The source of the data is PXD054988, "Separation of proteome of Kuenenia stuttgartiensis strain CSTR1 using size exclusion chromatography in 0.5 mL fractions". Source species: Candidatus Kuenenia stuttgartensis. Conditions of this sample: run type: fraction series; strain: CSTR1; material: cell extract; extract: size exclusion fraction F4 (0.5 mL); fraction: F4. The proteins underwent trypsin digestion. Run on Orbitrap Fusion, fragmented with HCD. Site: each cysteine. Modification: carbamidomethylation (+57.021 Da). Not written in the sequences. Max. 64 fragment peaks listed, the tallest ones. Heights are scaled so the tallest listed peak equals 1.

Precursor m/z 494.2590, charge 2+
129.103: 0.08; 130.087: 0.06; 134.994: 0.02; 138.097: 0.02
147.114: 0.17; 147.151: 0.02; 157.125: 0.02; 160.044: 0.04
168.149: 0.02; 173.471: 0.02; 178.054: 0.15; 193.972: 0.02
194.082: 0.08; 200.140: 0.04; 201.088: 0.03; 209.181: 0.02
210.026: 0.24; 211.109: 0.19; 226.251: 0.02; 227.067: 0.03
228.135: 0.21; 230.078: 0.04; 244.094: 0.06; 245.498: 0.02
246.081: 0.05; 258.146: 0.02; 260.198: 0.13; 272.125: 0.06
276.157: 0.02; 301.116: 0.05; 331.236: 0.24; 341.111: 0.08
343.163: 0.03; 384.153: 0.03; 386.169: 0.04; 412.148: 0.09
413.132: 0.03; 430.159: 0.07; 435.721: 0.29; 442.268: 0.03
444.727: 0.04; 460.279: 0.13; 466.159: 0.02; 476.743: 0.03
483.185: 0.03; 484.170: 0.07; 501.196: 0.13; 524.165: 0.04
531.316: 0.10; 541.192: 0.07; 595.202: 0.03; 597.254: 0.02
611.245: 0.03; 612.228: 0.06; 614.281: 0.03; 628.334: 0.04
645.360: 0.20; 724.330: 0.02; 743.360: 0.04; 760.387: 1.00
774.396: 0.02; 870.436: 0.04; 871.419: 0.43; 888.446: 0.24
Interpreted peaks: 147.114 -> y1 +K, 260.198 -> y2 +L, 331.236 -> y3 +A, 460.279 -> y4 +E, 531.316 -> y5 +A, 645.360 -> y6 +N, 760.387 -> y7 +D, 888.446 -> y8 +Q, 444.727 -> y8²⁺, 228.135 -> b2 +VQ, 343.163 -> b3 +D, 129.103 -> y1-H2O, 130.087 -> y1-NH3, 442.268 -> y4-H2O, 628.334 -> y6-NH3, 743.360 -> y7-NH3, 870.436 -> y8-H2O, 871.419 -> y8-NH3, 435.721 -> y8-H2O²⁺, 211.109 -> b2-NH3, 200.140 -> a2, 201.088 -> AE internal, 230.078 -> DN internal, 244.094 -> QD internal, 272.125 -> AEA internal, 301.116 -> DNA internal, 386.169 -> NAEA internal, 430.159 -> DNAE internal
Candidate sequences:
#1 VQDNAEALK (99%)
Precursor error: +0.2 ppm
From protein: Small ribosomal subunit protein uS4 (rpsD, A0A2C9CID0)
Location: 180-188
Neutral mass: 986.503 Da
Specificity: one end was not made by the enzyme